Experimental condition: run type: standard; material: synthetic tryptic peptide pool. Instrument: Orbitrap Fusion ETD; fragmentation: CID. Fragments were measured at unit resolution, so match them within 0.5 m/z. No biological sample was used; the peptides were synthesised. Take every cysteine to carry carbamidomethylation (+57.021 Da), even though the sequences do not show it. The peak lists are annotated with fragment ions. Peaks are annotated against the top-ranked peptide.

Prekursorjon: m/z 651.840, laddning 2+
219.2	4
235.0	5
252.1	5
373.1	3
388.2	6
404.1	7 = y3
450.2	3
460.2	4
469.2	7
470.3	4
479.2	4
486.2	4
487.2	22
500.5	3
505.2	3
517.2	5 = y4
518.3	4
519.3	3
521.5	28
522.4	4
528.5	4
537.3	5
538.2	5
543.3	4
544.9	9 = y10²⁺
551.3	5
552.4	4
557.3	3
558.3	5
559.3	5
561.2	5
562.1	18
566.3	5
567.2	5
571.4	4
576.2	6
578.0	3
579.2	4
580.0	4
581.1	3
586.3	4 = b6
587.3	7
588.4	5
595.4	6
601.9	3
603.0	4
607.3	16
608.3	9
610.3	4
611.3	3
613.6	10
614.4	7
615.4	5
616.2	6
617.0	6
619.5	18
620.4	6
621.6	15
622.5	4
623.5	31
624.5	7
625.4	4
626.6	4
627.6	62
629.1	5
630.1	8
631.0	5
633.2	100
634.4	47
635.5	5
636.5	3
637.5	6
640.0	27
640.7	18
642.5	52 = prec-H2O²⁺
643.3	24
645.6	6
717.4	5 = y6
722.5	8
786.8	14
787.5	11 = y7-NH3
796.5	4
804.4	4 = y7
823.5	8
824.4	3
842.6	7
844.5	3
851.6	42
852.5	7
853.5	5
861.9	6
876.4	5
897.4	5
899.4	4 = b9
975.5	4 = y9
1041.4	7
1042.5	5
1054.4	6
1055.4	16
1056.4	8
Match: VDLGNSTVICPK
P(correct): 90%
Next best: none close
Modified residues: only the fixed ones; Chemical formula: C55H95N15O19S; Monoisotopic mass: 1301.6649 Da; Explained intensity: 11%; Bond coverage: 6 of 11; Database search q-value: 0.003; Order not fixed by the main ion series: V1-D2, G4-N5, T7-V8, C10-K12